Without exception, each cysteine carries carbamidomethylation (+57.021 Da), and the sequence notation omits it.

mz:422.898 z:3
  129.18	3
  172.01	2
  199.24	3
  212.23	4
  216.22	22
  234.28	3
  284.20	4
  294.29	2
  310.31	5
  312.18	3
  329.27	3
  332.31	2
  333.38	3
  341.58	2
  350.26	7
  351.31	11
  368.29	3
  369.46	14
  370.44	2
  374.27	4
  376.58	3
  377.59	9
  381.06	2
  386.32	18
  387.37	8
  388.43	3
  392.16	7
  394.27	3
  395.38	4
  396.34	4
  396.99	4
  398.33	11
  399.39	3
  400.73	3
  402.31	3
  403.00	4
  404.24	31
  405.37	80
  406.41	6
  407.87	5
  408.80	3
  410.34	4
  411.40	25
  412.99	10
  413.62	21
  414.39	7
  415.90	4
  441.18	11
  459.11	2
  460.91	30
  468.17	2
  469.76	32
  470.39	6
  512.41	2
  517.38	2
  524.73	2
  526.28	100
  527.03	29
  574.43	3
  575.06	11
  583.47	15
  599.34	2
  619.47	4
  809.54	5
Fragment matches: y(7)+ 809.54, y(7)++ 405.37, y(8)++ 469.76, y(9)++ 526.28, y(9)+++ 351.31, y(10)++ 583.47, b(2)+ 216.22, b(3)+ 329.27, y(8)-H2O++ 460.91, b(4)-NH3+ or b(8)++ 441.18
Best hit: TNIEALTHAYK[Label:13C(6)]
Match probability: 99%
Modified residues: a heavy SILAC label on K11
Theoretical neutral mass: 1265.6711 Da
Cleavages seen: 4 of 10
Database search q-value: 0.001
Protein's organism: Saccharomyces cerevisiae
Measured neutral mass: 1265.672 Da

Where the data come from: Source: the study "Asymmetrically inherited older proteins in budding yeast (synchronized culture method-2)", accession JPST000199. The sample was obtained from Saccharomyces cerevisiae. Sample conditions: run type: fraction series; material: mother cells; time: one synchronized cell cycle from virgin G1 cells; fraction: 15. The peptides result from digestion with trypsin. Measured on LTQ Orbitrap. Fragment tolerance: 0.5 m/z.